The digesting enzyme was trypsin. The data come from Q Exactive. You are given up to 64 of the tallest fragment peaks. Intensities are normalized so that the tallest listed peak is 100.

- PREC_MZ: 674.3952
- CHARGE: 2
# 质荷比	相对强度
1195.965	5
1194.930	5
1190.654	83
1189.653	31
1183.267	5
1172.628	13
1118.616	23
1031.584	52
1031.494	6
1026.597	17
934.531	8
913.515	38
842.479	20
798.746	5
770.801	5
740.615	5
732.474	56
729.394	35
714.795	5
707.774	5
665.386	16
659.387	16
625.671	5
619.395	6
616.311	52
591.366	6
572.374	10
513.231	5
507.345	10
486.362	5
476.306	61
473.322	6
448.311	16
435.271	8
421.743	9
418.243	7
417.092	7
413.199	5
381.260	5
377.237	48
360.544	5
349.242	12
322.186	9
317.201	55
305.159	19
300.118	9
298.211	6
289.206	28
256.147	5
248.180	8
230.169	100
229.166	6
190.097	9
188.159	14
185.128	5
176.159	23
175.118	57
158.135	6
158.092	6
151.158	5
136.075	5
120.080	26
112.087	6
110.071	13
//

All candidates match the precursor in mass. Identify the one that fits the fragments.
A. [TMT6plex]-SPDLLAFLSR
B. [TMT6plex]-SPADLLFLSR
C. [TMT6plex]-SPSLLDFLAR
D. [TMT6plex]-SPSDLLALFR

Pick D, [TMT6plex]-SPSDLLALFR. The matched b and y ions number 4 for A, 4 for B, 5 for C and 13 for D.

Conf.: very high
Peak identities: imm. R-NH3 at 112.087 | imm. F at 120.080 | y1-NH3 at 158.092 | y1 at 175.118 | LA internal at 185.128 | whole tag at 230.169 | a1 at 289.206 | LLA internal at 298.211 | PSD internal at 300.118 | y2-NH3 at 305.159 | b1 at 317.201 | y2 at 322.186 | PSDL internal at 413.199 | y3-NH3 at 418.243 | y3 at 435.271 | b4 at 616.311 | y5 at 619.395 | precursor-H2O++ at 665.386 | b5 at 729.394 | y6 at 732.474 | b6 at 842.479 | b7 at 913.515 | y8 at 934.531 | b8 at 1026.597 | y9 at 1031.584